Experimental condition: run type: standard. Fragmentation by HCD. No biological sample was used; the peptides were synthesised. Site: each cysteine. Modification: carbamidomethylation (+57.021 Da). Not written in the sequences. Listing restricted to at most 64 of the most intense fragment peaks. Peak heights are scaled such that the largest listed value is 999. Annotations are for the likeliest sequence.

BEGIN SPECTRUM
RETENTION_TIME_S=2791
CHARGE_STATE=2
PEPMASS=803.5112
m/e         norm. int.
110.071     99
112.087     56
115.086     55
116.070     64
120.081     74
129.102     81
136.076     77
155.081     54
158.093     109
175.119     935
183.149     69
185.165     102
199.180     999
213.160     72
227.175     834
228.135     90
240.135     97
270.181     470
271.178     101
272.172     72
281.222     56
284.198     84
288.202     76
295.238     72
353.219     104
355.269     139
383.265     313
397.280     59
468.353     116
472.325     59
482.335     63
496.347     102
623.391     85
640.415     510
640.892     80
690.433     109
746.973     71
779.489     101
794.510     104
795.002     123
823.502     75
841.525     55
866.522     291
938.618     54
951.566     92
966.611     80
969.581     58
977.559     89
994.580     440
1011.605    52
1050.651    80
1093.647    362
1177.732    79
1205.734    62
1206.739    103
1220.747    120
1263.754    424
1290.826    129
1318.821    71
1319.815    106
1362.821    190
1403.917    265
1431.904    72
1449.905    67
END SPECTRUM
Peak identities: y1 +R at 175.119; y2 +L at 288.202; y4 +AL at 472.325; y6 +PA at 640.415; y9 +QSR at 1011.605; y12^2+ +GLV at 640.892; y13^2+ +V at 690.433; y14^2+ +L at 746.973; b2 +LL at 227.175; b4 +VG at 383.265; b5 +L at 496.347; b9 at 966.611; b12 +PAA at 1205.734; b13 +L at 1318.821; b14 +L at 1431.904; y1-NH3 at 158.093; y2-NH3 at 271.178; y6-NH3 at 623.391; y7-NH3 at 779.489; y8-NH3 at 866.522; y9-NH3 at 994.580; y10-NH3 at 1093.647; y11-NH3 at 1206.739; y12-NH3 at 1263.754; y13-NH3 at 1362.821; a2 at 199.180; a4 at 355.269; a5 at 468.353; a9 at 938.618; a13 at 1290.826; a14 at 1403.917; parent-H2O^2+ at 794.510; parent-NH3^2+ at 795.002; LV-CO internal at 185.165; LV internal at 213.160; VQ internal at 228.135; PAA internal at 240.135; LVG internal at 270.181; PAAL internal at 353.219; R-NH3 immonium at 112.087; b13 M+1 at 1319.815
Sequence: LLVGLVQSRPAALLR - 99%
Molecular formula: C73H132N22O18
Monoisotopic mass: 1605.0090 Da
Share of listed intensity explained: 84%
Cleavages seen: 11 of 14
Measured neutral mass: 1605.008 Da